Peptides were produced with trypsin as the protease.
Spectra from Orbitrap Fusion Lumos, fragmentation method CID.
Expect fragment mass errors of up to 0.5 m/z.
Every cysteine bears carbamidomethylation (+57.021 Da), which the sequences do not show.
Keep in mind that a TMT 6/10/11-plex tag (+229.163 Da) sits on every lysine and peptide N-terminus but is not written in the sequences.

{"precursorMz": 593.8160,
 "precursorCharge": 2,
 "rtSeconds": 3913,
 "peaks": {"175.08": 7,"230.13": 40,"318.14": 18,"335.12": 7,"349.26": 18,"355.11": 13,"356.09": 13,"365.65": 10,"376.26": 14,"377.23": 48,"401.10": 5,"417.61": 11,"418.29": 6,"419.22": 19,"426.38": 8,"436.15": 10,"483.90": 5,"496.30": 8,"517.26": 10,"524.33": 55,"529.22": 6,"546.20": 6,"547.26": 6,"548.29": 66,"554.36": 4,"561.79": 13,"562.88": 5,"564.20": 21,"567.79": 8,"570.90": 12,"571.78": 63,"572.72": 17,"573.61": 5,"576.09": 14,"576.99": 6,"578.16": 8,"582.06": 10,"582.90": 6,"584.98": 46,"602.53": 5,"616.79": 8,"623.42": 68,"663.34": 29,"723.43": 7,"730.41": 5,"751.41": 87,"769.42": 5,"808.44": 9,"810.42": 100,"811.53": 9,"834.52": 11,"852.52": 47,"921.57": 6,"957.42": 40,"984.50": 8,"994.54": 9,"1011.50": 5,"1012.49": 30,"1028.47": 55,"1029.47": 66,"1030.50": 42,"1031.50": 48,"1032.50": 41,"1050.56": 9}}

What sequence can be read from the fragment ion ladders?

Precursor: m/z 593.8160; charge: 2+; neutral mass: 1185.617 Da.

The y series is read from the C-terminus and starts from water plus a proton (19.018):
y1 175.08: +156.06 = R
y2 335.12: +160.04 = C(+57.02)
y3 436.15: +101.03 = T
y4 564.20: +128.05 = Q
y5 663.34: +99.14 = V
y6 810.42: +147.08 = F
Last y ion to MH+: 376.20 = F with the terminal +229.16

b ladder, starting at 1.007 for a proton, read from the N-terminus:
b1 377.23: +376.22 = F with the terminal +229.16
b2 524.33: +147.10 = F
b3 623.42: +99.09 = V
b4 751.41: +127.99 = Q
b5 852.52: +101.11 = T
b6 1012.49: +159.97 = C(+57.02)
MH+ minus water minus the last b ion: 156.12 = R

The matched peptide is FFVQTCR, calculated mass 1185.617 Da.

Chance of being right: 99%
Assigned peaks:
810.42 → y6
751.41 → b4
623.42 → b3
524.33 → b2
377.23 → b1
852.52 → b5
584.98 → prec-H2O^2
1012.49 → b6
663.34 → y5
564.20 → y4
419.22 → y3-NH3
318.14 → y2-NH3
349.26 → a1
834.52 → b5-H2O
436.15 → y3
994.54 → b6-H2O
811.53 → y6 13C
496.30 → a2
984.50 → a6
335.12 → y2
175.08 → y1
723.43 → a4
547.26 → y4-NH3
546.20 → y4-H2O
418.29 → y3-H2O